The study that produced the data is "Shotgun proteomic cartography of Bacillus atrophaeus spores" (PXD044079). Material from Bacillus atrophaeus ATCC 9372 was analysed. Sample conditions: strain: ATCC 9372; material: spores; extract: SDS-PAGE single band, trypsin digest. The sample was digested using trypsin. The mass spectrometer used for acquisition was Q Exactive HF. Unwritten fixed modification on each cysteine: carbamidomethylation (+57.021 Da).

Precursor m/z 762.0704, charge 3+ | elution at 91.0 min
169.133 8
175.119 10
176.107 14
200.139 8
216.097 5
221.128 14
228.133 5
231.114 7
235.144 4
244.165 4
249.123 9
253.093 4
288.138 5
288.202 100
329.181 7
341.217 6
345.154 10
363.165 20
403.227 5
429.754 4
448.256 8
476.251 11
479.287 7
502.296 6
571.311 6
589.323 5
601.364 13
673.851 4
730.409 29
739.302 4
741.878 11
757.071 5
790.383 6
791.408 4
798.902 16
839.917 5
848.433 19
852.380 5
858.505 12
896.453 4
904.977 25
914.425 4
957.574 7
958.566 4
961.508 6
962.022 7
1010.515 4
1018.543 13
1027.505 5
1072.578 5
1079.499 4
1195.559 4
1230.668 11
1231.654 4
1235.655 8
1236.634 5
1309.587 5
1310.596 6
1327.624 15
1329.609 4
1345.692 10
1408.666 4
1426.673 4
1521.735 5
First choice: FTNLLVNHDGTDVKEVVDLR
Probability correct: 0.99
Runners-up: none close
Formula: C100H162N28O33
Monoisotopic mass: 2283.1859 Da
Error: +1.5 ppm
Bond coverage: 16 of 19
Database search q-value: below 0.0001
Protein: Uncharacterized protein (BATR1942_03655, A0ABM5LV06)
Organism: Bacillus atrophaeus
Neutral mass: 2283.189 Da
Fragment ions: y1 at 175.119, y2 at 288.202, y3 at 403.227, y4 at 502.296, y5 at 601.364, y6 at 730.409, y7 at 858.505, y7(2+) at 429.754, y8 at 957.574, y8(2+) at 479.287, y11 at 1230.668, y12 at 1345.692, y13(2+) at 741.878, y14(2+) at 798.902, y15(2+) at 848.433, y16(2+) at 904.977, y17(2+) at 961.508, y18(2+) at 1018.543, b2 at 249.123, b3 at 363.165, b4 at 476.251, b12 at 1327.624, b13 at 1426.673, y14-NH3(2+) at 790.383, y15-NH3(2+) at 839.917, y16-NH3(2+) at 896.453, b2-H2O at 231.114, b3-H2O at 345.154, b11-NH3 at 1195.559, b12-NH3 at 1310.596, b13-H2O at 1408.666, a2 at 221.128, a4 at 448.256, internal NL-CO at 200.139, internal TN at 216.097, internal NL at 228.133, internal HD at 253.093, internal TNL at 329.181, internal NLL at 341.217